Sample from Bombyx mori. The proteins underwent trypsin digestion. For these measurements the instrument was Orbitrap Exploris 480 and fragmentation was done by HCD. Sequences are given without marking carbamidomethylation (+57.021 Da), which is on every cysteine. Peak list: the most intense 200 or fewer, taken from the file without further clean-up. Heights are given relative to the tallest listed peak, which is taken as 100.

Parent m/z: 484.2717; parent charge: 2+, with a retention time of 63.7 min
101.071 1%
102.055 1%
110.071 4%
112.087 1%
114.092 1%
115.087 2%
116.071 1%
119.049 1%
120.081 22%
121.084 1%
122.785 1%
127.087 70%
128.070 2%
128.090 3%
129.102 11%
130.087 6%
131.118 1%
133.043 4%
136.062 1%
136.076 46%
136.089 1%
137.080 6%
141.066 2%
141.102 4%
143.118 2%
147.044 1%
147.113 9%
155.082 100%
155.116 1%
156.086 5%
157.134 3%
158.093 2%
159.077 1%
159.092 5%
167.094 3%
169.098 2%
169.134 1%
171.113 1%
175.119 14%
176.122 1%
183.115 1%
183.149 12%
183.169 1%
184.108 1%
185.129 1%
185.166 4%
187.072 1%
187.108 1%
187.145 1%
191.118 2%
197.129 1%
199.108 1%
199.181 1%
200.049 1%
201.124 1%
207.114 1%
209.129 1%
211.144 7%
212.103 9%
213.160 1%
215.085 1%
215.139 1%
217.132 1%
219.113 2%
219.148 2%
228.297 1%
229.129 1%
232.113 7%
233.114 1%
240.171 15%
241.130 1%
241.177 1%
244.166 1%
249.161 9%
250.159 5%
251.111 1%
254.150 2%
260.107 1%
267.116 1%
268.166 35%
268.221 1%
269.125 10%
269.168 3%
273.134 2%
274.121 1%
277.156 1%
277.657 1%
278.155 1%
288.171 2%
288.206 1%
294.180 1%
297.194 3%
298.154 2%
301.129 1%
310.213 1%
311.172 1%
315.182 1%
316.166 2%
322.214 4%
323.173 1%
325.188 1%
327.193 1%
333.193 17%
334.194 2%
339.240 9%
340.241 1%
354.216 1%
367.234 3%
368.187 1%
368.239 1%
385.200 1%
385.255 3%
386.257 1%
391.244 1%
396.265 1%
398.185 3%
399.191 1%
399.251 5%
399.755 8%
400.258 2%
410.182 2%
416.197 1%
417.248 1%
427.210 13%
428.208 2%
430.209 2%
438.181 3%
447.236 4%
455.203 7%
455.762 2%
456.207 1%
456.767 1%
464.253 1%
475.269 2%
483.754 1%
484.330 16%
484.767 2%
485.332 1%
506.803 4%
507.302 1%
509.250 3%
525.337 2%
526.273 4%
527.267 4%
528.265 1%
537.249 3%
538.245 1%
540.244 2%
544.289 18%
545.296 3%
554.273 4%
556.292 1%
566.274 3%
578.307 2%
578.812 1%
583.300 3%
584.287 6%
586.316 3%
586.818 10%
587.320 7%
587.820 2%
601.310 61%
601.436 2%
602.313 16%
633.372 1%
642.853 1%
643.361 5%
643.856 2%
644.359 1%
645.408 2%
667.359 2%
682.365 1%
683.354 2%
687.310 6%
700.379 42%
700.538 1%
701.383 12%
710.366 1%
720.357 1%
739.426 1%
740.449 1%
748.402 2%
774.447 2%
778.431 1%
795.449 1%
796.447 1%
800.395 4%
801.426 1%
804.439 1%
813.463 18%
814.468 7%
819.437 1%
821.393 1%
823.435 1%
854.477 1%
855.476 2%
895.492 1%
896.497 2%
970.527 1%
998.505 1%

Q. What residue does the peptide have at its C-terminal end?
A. Lysine, symbol K.

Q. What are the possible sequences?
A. GPLVGPNWK
Confidence: very strong
Could also be: none found

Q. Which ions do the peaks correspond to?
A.
127.087 a2
128.090 a2 iso1
129.102 y1-H2O
130.087 y1-NH3
147.113 y1
155.082 b2
156.086 b2 iso1
159.092 imm. W
183.149 internal PL-CO
184.108 internal PN-CO
185.166 internal LV-CO
211.144 internal PL
212.103 internal PN
213.160 internal LV
240.171 a3
241.177 a3 iso1
254.150 internal VGP
268.166 b3
269.125 internal GPN
269.168 b3 iso1
273.134 internal NW-CO
301.129 internal NW
310.213 internal PLV
315.182 y2-H2O
316.166 y2-NH3
333.193 y2
334.194 y2 iso1
339.240 a4
340.241 a4 iso1
367.234 b4
368.239 b4 iso1
398.185 internal PNW
399.191 internal PNW iso1
430.209 y3-NH3
447.236 y3
455.203 internal GPNW
455.762 y8++
456.207 internal GPNW iso1
475.269 parent-H2O++
527.267 y4-NH3
528.265 y4-NH3 iso1
544.289 y4
545.296 y4 iso1
584.287 y5-NH3
601.310 y5
602.313 y5 iso1
683.354 y6-NH3
700.379 y6
701.383 y6 iso1
813.463 y7
814.468 y7 iso1